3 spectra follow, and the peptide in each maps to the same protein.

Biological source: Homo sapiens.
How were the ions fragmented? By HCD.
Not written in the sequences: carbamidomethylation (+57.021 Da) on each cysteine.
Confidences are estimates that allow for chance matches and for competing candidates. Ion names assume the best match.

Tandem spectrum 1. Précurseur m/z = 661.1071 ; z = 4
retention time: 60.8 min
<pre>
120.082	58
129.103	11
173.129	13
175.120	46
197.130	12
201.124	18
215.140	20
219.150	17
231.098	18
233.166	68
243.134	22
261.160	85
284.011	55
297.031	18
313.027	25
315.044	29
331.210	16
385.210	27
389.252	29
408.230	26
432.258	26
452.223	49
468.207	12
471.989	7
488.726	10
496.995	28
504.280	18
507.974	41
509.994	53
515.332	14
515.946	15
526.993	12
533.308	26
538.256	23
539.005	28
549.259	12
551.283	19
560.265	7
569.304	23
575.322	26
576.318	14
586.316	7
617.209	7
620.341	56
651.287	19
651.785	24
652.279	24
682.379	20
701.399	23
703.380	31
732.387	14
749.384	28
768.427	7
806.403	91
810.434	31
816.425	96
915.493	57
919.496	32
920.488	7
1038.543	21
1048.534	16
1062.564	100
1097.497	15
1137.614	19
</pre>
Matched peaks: y1+ +R 175.120 | y3+ +GV 331.210 | y4+ +T 432.258 | y5+ +T 533.308 | y6+ +S 620.341 | y7+ +E 749.384 | y8+ +G 806.403 | y9+ +L 919.496 | y10+ +E 1048.534 | b4+ 385.210 | b6+ +PS 569.304 | b7+ +L 682.379 | b8+ +Q 810.434 | b10+ +ID 1038.543 | b11+ +V 1137.614 | b6-H2O+ 551.283
Peptide matches:
1. LGVDPSLQIDVLTELELGESTTGVR - almost certain, 99%

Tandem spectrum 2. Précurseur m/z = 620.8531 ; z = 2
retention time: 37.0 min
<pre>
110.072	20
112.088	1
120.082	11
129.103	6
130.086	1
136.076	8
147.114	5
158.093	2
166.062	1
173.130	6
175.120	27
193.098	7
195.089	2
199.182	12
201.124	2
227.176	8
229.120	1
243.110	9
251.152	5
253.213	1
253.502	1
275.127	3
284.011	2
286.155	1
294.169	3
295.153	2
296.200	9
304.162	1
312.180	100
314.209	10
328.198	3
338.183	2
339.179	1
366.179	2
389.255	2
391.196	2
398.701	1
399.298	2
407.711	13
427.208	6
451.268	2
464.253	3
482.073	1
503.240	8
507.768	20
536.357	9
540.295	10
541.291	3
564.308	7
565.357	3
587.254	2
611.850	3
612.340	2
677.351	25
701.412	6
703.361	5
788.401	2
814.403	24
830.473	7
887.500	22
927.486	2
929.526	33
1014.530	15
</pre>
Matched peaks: y1+ +R 175.120 | y2+ +H 312.180 | y3+ +D 427.208 | y4+ +L 540.295 | y5+ +H 677.351 | y5++ 339.179 | y6++ +H 407.711 | y7++ +I 464.253 | y8+ +S 1014.530 | y8++ 507.768 | y9++ +L 564.308 | b2+ +IL 227.176 | b3+ +S 314.209 | b6+ +IHH 701.412 | b8+ +LD 929.526 | y1-NH3+ 158.093 | y2-H2O+ 294.169 | y2-NH3+ 295.153 | y6-H2O++ 398.701 | b3-H2O+ 296.200 | a2+ 199.182 | precursor-H2O++ 611.850 | precursor-NH3++ 612.340 | internal LS-CO 173.130 | internal LS 201.124 | internal LD 229.120 | internal IH 251.152 | internal HH 275.127 | internal SIH 338.183 | internal HLD 366.179 | internal LSIH 451.268 | internal HHLD 503.240 | imm H 110.072 | imm R-NH3 112.088
Peptide matches:
1. ILSIHHLDHR - almost certain, 99%

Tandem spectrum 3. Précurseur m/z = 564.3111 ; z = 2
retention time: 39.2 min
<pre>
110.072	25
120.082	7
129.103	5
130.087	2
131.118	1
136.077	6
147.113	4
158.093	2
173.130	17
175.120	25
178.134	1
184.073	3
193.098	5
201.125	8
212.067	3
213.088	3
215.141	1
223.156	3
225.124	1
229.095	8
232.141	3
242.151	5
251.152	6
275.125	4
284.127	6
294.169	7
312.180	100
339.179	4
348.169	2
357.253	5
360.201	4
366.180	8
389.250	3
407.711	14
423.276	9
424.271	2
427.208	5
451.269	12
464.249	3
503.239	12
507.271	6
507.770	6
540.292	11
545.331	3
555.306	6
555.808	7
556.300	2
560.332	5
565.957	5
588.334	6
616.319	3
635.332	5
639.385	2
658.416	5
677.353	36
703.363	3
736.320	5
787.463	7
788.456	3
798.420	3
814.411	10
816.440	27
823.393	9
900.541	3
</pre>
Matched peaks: y1+ +R 175.120 | y2+ +H 312.180 | y3+ +D 427.208 | y4+ +L 540.292 | y5+ +H 677.353 | y5++ 339.179 | y6+ +H 814.411 | y6++ 407.711 | y7++ +I 464.249 | y8++ +S 507.770 | b2+ +LS 201.125 | b4+ +IH 451.269 | b5+ +H 588.334 | b7+ +LD 816.440 | y1-NH3+ 158.093 | y2-H2O+ 294.169 | a2+ 173.130 | a4+ 423.276 | a5+ 560.332 | precursor-H2O++ 555.306 | internal IH-CO 223.156 | internal IH 251.152 | internal HH 275.125 | internal HLD 366.180 | internal HHLD 503.239 | imm H 110.072 | precursor-H2O++ M+1 555.808
Peptide matches:
1. LSIHHLDHR - almost certain, 99%

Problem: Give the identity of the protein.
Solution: Protein kinase C-binding protein NELL2 (NELL2, Q99435).

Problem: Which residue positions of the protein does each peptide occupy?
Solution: LGVDPSLQIDVLTELELGESTTGVR (22-46), ILSIHHLDHR (103-112), LSIHHLDHR (104-112).

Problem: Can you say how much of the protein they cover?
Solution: 35 of 816 residues (4%).